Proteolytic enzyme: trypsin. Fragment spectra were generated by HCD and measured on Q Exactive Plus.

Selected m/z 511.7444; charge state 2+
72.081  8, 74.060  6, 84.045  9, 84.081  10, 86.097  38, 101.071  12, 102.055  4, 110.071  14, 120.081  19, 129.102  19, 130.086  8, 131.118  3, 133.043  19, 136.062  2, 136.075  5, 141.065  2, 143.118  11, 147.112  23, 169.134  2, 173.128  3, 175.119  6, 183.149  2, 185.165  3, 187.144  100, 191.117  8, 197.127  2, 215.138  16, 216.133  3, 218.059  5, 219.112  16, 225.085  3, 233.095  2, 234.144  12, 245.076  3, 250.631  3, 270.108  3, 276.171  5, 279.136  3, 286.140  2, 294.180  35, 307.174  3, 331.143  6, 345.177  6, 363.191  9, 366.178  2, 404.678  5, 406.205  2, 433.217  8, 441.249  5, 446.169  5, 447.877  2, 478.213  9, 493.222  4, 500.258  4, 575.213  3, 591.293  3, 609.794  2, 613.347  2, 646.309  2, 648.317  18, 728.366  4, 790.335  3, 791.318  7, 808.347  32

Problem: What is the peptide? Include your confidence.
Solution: TLC(+57.02)GLDESK
Posterior probability: 0.99

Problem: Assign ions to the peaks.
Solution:
mz,ion
74.060,a1
84.045,imm E-H2O
84.081,imm K-NH3
86.097,imm L/I
102.055,imm E
129.102,y1-H2O
130.086,y1-NH3
133.043,imm C(cam)
147.112,y1
187.144,a2
197.127,b2-H2O
215.138,b2
216.133,y2-H2O
218.059,internal-C(+57.02)G
234.144,y2
245.076,internal-DE
286.140,internal-GLD
331.143,internal-LC(+57.02)G
345.177,y3-H2O
404.678,y7++
446.169,internal-C(+57.02)GLD
478.213,y4
591.293,y5
648.317,y6
790.335,y7-H2O
791.318,y7-NH3
808.347,y7

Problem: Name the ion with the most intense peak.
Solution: Assignment for m/z 187.144: a2, i.e. the first 2 residues (TL), charge 1+, minus CO.

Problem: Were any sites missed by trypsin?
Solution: Zero missed sites.

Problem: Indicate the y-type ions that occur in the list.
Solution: y1, y2, y4, y5, y6 and y7.